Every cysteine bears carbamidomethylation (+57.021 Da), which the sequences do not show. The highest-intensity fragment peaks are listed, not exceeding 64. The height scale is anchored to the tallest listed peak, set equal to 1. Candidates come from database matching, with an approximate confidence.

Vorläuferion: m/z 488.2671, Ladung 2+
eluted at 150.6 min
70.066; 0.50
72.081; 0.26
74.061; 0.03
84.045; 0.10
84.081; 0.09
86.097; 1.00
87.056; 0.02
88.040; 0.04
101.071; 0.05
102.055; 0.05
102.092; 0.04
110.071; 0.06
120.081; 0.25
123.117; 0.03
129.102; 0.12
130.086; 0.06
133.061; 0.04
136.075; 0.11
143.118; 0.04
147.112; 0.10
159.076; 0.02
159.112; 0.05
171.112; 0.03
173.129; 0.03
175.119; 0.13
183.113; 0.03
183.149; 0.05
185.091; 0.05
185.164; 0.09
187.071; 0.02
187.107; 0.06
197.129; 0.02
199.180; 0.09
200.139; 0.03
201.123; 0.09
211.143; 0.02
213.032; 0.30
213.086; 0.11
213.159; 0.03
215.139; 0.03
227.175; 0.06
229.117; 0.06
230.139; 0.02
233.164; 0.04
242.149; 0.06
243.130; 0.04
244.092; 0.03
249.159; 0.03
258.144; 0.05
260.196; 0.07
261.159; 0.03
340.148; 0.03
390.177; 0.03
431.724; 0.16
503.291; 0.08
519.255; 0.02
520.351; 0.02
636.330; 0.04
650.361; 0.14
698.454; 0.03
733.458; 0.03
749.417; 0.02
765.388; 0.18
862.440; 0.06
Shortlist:
1) LPDFSQLR, probability 0.99
PTMs: none
Elemental formula: C44H70N12O13
Theoretical neutral mass: 974.5185 Da
Precursor error: +1.1 ppm
Bonds covered: 5 of 7
Source protein: CD166 antigen homolog A (alcama, Q90460)
Location: 369-376
Protein's organism: Danio rerio
Precursor neutral mass: 974.520 Da
Fragment assignments:
86.097  imm(L/I)
70.066  imm(P)
120.081  imm(F)
765.388  y6
431.724  y7^2+
650.361  y5
175.119  y1
213.086  internal-PD
84.045  imm(Q-NH3)
503.291  y4
862.440  y7
242.149  internal-QL
185.091  internal-PD-CO
183.149  a2
101.071  imm(Q)
88.040  imm(D)
211.143  b2

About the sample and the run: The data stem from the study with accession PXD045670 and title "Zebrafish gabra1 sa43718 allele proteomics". Source species: Danio rerio. Sample details: material: whole brain homogenate. Cleaved with trypsin. Instrument of acquisition: Q Exactive.